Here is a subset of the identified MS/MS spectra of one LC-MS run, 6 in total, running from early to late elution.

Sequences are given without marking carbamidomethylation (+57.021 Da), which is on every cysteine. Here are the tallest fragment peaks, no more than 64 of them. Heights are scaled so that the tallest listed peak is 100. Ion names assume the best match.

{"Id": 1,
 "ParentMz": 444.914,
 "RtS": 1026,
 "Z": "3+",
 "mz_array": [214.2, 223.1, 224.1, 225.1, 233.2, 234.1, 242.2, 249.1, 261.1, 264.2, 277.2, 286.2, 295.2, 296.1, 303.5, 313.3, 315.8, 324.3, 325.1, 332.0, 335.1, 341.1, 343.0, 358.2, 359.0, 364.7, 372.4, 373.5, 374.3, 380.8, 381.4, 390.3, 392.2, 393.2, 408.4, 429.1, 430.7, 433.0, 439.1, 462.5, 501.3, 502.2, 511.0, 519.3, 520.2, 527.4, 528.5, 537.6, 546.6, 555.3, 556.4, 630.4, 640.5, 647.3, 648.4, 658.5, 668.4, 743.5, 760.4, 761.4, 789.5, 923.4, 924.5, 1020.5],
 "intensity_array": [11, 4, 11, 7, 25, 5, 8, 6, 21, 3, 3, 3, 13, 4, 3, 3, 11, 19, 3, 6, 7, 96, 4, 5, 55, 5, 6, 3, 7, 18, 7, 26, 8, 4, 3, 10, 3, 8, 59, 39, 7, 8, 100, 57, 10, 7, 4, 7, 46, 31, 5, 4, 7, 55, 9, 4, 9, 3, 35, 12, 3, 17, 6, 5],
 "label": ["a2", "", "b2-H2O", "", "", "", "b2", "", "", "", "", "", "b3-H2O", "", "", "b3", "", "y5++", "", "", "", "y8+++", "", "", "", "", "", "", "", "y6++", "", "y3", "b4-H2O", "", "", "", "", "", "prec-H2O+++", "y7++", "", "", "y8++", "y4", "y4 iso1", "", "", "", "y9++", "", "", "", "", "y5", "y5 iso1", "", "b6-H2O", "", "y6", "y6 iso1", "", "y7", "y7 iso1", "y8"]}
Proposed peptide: QLAPYLKESQR (high)

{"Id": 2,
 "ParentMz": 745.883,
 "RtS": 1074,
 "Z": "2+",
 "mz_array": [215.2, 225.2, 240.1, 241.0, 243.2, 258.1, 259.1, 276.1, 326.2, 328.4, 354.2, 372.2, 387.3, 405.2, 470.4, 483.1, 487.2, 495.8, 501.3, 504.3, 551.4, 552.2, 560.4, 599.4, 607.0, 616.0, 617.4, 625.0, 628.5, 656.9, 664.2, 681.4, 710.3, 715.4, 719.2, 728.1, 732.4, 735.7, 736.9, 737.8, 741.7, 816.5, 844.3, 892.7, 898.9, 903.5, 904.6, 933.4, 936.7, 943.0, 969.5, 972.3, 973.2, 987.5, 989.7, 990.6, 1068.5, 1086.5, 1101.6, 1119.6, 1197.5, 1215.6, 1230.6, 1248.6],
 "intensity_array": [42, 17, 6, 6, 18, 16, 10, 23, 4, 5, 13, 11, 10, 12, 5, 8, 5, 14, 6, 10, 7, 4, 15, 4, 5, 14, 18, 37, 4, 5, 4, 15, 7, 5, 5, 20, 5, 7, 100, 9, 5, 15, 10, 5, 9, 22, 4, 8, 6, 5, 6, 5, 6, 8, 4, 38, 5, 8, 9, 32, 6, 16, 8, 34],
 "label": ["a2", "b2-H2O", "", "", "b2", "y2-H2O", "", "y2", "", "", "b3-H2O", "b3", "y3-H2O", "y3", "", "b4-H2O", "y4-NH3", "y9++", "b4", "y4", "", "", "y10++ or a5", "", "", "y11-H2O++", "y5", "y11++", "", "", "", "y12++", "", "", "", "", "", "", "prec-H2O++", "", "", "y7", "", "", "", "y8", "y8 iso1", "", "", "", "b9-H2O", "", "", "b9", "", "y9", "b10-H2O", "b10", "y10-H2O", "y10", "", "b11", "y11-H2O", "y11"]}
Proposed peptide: ELEESSAKLVEEK (high)

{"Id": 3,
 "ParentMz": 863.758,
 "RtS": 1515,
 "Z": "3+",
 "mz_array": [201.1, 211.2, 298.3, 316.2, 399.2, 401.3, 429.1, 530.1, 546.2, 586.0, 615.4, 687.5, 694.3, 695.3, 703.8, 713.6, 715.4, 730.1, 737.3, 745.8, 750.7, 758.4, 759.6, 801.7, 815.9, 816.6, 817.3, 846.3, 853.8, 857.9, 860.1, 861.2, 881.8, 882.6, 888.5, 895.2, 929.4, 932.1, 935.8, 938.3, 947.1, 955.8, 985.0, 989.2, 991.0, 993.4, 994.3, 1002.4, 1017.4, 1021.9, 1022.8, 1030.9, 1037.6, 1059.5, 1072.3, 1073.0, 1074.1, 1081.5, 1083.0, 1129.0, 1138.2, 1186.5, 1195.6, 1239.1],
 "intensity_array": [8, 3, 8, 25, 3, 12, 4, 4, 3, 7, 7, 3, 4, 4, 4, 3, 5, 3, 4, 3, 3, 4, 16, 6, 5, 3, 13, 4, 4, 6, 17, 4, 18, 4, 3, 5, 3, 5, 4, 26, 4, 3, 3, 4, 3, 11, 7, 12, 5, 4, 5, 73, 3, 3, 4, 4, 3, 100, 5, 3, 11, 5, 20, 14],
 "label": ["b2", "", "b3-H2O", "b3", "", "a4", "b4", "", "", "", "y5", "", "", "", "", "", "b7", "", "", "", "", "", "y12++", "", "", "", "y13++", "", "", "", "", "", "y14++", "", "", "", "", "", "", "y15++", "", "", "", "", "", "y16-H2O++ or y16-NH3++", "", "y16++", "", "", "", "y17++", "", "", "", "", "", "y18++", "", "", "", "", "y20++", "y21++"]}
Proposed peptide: LSDITGQLEDMQERNEDLARQK (high)

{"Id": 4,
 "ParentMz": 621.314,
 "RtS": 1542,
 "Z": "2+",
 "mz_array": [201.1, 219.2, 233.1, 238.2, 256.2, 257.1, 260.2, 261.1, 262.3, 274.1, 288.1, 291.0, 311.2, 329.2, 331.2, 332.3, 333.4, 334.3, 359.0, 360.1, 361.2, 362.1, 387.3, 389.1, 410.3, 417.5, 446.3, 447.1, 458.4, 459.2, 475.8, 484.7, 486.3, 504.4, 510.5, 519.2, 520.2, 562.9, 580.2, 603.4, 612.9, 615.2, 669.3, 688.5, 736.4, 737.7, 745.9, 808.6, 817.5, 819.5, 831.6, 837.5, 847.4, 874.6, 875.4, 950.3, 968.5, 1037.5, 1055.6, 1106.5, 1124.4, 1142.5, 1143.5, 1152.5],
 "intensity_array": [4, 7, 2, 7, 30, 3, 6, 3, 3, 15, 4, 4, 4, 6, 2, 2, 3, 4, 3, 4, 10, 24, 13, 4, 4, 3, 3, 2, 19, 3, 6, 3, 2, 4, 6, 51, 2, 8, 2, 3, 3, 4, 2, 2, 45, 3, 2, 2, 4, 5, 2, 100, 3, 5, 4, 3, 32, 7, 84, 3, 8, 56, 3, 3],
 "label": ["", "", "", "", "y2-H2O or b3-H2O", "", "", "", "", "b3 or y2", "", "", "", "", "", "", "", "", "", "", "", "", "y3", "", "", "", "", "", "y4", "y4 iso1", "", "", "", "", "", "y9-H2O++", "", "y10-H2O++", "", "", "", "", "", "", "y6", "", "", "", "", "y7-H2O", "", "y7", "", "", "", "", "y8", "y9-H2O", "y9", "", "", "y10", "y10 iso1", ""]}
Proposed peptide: VSSMTDYALVR (high)

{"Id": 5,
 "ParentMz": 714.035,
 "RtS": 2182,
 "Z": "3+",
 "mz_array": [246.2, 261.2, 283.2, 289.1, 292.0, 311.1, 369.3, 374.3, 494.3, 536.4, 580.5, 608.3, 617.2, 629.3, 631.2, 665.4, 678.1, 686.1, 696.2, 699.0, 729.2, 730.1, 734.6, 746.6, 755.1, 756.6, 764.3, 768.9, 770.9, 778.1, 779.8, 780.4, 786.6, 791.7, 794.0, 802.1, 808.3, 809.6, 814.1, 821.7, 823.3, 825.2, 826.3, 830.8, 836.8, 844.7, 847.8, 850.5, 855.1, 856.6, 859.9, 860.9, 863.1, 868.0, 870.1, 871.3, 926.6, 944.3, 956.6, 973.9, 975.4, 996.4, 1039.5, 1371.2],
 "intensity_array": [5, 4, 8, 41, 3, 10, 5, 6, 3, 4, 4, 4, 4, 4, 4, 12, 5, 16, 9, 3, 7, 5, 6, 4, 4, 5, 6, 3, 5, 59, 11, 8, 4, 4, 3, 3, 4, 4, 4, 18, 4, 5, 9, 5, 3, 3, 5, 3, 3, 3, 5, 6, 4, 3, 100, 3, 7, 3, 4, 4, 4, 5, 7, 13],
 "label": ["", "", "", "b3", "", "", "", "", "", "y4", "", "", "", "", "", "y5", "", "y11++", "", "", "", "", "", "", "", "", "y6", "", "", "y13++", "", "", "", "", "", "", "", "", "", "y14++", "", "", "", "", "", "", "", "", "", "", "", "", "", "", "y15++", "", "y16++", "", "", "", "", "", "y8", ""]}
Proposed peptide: AGCIPSPSPYAFKVETFLR (high)

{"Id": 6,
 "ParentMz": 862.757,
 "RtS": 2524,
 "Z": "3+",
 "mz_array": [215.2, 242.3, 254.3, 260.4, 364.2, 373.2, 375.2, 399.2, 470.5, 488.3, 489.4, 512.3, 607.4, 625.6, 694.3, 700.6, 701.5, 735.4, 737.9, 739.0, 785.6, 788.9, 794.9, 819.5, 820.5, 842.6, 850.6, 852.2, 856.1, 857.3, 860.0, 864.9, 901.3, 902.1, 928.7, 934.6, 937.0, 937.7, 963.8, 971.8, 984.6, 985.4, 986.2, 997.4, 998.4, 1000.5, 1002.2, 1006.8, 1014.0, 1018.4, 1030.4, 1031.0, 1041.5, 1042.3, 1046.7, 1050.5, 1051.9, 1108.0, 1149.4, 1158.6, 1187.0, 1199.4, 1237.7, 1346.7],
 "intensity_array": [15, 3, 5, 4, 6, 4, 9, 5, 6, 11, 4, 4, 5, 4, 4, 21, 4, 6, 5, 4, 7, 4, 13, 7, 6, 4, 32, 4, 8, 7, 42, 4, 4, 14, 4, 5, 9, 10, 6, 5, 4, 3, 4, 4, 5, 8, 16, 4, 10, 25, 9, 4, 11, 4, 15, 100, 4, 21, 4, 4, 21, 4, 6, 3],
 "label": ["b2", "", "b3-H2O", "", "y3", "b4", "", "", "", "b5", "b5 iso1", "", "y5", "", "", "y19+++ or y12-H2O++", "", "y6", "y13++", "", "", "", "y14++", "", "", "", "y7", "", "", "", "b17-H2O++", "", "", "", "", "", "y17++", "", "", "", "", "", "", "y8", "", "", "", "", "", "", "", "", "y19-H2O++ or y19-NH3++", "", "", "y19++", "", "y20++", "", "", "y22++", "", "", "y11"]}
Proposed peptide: LTGTDPEATIIGAFAMFDKKDCGK (high)

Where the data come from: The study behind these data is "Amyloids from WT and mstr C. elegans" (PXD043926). Organism: Caenorhabditis elegans. Young adult worms homogenized in NP-40 lysis buffer, Benzonase-treated; insoluble pellet washed, amyloids recovered in water washes and salted out with 200 mM NaCl; trypsin and chymotrypsin digestion; Orbitrap Fusion Lumos LC-MS/MS. Experimental condition: strain: N2; genotype: wild type; material: whole worms; time: young adult; extract: amyloid enrichment (water-recovered, NaCl-precipitated insoluble fraction). The enzyme used for digestion was trypsin. The instrument in this experiment was Orbitrap Fusion Lumos; ions were fragmented by HCD. MS2 resolution: low (0.5 m/z tolerance).